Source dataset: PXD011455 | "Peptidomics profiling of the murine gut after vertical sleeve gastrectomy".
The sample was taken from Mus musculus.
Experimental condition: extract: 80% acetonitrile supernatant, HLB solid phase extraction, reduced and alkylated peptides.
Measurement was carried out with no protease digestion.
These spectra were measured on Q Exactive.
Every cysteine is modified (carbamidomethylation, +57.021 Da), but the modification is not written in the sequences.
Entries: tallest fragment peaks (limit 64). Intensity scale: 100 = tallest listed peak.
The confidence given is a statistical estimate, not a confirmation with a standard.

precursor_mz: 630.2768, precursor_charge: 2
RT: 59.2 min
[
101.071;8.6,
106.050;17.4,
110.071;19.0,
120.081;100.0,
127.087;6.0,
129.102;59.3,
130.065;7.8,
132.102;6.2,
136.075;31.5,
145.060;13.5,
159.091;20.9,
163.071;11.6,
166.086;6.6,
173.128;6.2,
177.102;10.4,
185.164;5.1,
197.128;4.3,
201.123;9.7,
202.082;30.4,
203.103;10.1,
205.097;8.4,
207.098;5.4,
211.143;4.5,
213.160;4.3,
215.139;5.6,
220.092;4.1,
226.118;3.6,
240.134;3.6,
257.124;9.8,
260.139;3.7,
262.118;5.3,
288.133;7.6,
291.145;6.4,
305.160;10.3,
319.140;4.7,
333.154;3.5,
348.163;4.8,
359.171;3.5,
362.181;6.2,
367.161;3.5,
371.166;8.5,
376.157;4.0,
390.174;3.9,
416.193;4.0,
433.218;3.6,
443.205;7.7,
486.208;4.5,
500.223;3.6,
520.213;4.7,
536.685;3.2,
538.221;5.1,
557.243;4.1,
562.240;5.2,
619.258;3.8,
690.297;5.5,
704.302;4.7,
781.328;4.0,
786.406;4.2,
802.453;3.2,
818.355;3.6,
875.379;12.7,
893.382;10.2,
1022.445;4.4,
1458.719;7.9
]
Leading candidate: GAGFGAGGFGGGFGGS
Reliability: 90%
PTMs: none; Calculated monoisotopic mass: 1258.5367 Da; Precursor error: +1.9 ppm; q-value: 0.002; Organism: Mus musculus; Neutral mass: 1258.539 Da; Order not fixed by the main ion series: G1-F4, A6-F9
Annotated peaks: a2 101.07 | y1 106.05 | immonium F 120.08 | y2-H2O 145.06 | y2 163.07 | internal GF-CO 177.10 | y3-H2O 202.08 | internal GF 205.10 | y3 220.09 | internal GFG 262.12 | a4 305.16 | internal GGFG 319.14 | b4 333.15 | a5 362.18 | y4 367.16 | b5 390.17 | b6-H2O 443.21 | b7-H2O 500.22 | y7-H2O 520.21 | y7 538.22 | b8-H2O 557.24 | b9-H2O 704.30 | y10-H2O 781.33 | b11-H2O 818.36 | b12-H2O 875.38 | b12 893.38 | b13-H2O 1022.45